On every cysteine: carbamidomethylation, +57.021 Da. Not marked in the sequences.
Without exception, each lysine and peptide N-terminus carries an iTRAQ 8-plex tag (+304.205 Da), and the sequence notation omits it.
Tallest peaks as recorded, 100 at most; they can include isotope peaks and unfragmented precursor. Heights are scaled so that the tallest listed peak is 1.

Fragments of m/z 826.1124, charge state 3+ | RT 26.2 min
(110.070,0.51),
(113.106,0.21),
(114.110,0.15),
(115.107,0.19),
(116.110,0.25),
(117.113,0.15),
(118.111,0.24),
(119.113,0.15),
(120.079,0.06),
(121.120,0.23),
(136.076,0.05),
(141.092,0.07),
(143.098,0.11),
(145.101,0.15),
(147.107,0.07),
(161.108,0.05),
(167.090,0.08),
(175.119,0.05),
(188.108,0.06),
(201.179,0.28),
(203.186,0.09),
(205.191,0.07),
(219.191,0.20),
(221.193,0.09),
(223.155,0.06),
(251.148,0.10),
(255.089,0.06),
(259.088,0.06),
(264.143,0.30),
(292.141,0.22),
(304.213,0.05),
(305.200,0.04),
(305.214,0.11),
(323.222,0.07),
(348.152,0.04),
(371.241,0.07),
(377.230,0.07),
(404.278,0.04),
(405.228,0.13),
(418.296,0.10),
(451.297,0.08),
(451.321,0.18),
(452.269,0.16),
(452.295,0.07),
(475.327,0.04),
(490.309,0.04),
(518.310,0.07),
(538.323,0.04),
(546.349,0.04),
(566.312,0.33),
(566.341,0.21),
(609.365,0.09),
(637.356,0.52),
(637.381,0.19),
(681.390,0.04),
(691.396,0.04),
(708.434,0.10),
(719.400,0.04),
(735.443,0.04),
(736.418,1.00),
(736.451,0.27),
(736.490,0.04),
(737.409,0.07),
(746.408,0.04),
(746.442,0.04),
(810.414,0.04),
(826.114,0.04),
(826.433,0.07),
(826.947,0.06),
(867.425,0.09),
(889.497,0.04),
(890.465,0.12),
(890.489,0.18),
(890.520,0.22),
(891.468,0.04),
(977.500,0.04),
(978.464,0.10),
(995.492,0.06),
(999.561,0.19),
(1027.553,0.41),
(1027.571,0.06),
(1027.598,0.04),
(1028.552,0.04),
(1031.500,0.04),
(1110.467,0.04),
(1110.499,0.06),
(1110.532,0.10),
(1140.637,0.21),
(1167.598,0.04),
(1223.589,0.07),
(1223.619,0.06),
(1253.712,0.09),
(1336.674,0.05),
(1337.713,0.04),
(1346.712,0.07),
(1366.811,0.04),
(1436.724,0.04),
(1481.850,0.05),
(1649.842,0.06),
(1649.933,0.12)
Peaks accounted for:
- 110.07: imm H
- 113.11: reporter
- 114.11: reporter
- 115.11: reporter
- 116.11: reporter
- 117.11: reporter
- 118.11: reporter
- 119.11: reporter
- 121.12: reporter
- 292.14: int. PGH
- 305.21: intact tag
- 451.32: y1
- 518.31: int. PGHIL
- 538.32: a2
- 566.31: b2
- 566.34: y2
- 609.37: a3
- 637.36: b3
- 708.43: a4
- 719.40: b4-NH3
- 736.42: b4
- 810.41: y4
- 826.11: precursor^3
- 867.43: y5
- 889.50: b14-H2O^2
- 890.49: b6
- 977.50: y6-H2O
- 978.46: y6-NH3
- 995.49: y6
- 999.56: a7
- 1027.57: b7
- 1110.53: y7
- 1140.64: b8
- 1223.62: y8
- 1253.71: b9
- 1336.67: y9
- 1366.81: b10
- 1481.85: b11
Putative IDs:
- FNAVPGHILIDQGEDDK (prob. 99%)
Molecular formula: C96[13C]14H174N28[15N]2O34; Matched intensity: 54%; Observed mass: 2475.315 Da; Residues whose order the peaks leave open: F1-N2, P5-G6, E14-D15

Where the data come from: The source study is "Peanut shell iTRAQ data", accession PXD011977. Organism: Arachis hypogaea. The digest was prepared with trypsin. Instrument: TripleTOF 5600.